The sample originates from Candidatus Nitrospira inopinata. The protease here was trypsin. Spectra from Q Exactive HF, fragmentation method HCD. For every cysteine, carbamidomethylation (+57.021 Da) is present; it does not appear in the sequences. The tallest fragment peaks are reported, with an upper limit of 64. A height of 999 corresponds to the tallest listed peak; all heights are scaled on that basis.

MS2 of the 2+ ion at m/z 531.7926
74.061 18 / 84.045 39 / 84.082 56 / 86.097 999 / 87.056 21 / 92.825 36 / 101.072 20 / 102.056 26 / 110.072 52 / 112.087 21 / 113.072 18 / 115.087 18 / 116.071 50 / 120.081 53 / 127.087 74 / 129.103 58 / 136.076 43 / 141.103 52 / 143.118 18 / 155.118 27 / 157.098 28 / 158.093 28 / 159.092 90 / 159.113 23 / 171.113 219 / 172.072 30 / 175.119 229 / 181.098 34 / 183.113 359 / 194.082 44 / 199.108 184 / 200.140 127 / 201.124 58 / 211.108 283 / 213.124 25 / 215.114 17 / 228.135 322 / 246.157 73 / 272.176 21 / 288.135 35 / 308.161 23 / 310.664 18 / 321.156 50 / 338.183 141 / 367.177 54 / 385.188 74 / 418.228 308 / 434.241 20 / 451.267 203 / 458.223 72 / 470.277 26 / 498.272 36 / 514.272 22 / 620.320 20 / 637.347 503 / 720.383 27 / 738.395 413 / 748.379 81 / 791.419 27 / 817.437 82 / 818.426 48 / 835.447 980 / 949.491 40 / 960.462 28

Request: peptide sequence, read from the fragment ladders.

Precursor (2+) at m/z 531.7926: neutral mass 1061.571 Da.

y ladder as read from the C-terminus, with water plus a proton (19.018) as the base:
y1 175.119: +156.101 = R
y2 338.183: +163.064 = Y
y3 451.267: +113.084 = L/I
y4 637.347: +186.080 = W
y5 738.395: +101.048 = T
y6 835.447: +97.052 = P
y7 949.491: +114.044 = N
MH+ exceeds the last y ion by 113.09, corresponding to L/I

Peptide: LNPTWIYR | calculated mass: 1061.566 Da. The masses do not tell L from I, so that choice is not read from the ladders.

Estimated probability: 99%
Annotation:
Imm-L/I: 86.097
y6: 835.447
y4: 637.347
y5: 738.395
b2: 228.135
y6++: 418.228
b2-NH3: 211.108
y1: 175.119
internal-PT-CO: 171.113
y3: 451.267
internal-PT: 199.108
y2: 338.183
a2: 200.140
Imm-W: 159.092
y6-H2O: 817.437
internal-PTW: 385.188
internal-PTW-H2O: 367.177
y2-NH3: 321.156
y6-NH3: 818.426
Imm-Y: 136.076
y7: 949.491
internal-PTWI: 498.272
internal-TW: 288.135
internal-PT-H2O: 181.098
y1-NH3: 158.093
y5-H2O: 720.383
b3-NH3: 308.161
Imm-N: 87.056
Imm-R-NH3: 112.087
y4-NH3: 620.320
y3-NH3: 434.241
Imm-T: 74.061
y4-NH3++: 310.664